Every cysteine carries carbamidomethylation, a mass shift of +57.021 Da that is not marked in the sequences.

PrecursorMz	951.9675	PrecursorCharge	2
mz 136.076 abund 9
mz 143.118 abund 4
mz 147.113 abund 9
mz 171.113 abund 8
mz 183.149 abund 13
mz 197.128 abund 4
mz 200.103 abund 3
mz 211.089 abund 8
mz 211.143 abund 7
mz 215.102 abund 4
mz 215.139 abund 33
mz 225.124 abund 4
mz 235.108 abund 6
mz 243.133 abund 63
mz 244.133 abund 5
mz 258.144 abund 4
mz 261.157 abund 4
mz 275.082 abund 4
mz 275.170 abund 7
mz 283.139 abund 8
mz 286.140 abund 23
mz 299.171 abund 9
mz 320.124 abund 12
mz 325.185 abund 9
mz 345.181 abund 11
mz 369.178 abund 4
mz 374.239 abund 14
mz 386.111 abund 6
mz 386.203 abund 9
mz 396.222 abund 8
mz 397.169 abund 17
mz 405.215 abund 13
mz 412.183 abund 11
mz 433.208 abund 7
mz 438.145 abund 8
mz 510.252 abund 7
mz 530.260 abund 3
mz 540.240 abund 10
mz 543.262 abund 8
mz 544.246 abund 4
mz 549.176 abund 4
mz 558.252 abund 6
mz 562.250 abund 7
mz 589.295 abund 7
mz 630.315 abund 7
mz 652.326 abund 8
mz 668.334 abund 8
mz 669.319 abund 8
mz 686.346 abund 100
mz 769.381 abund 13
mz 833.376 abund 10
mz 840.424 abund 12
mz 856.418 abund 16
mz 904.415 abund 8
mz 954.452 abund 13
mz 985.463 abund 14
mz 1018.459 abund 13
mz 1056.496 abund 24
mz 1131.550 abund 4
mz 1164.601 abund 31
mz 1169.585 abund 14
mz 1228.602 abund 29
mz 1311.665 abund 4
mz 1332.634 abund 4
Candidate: LEIGDFPINAM(ox)PGQEQK, probability 0.99
Modified residues: oxidation on M11
Molecular formula: C83H131N21O28S
Calculated mass: 1901.9193 Da
Precursor error: +0.6 ppm
Share of listed intensity explained: 71%
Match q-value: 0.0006
Neutral mass: 1901.920 Da
What each peak is: {"int. IG-CO": 143.118, "y1": 147.113, "int. IG": 171.113, "int. PI-CO": 183.149, "int. PI": 211.143, "a2": 215.139, "b2-H2O": 225.124, "b2": 243.133, "b2 M+1": 244.133, "y2-NH3": 258.144, "y2": 275.170, "int. PGQ": 283.139, "int. IGD": 286.140, "int. INA": 299.171, "int. GDF": 320.124, "int. PIN": 325.185, "y3-H2O": 386.203, "int. PINA": 396.222, "int. PGQE": 412.183, "int. IGDF": 433.208, "b5-H2O": 510.252, "int. PGQEQ": 540.240, "int. PINAM(ox)": 543.262, "y5": 589.295, "y6-H2O": 668.334, "y6-NH3": 669.319, "y6": 686.346, "y7-CH4SO": 769.381, "y7": 833.376, "y8-CH4SO": 840.424, "y8": 904.415, "y9-CH4SO": 954.452, "y9": 1018.459, "y10": 1131.550, "y11-CH4SO": 1164.601, "y11": 1228.602, "y12-CH4SO": 1311.665}

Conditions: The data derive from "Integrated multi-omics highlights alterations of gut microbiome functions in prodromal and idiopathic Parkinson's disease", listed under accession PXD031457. Recorded for this sample: organism: human gut metagenome; material: feces. Protease used: trypsin. Run on Q Exactive HF.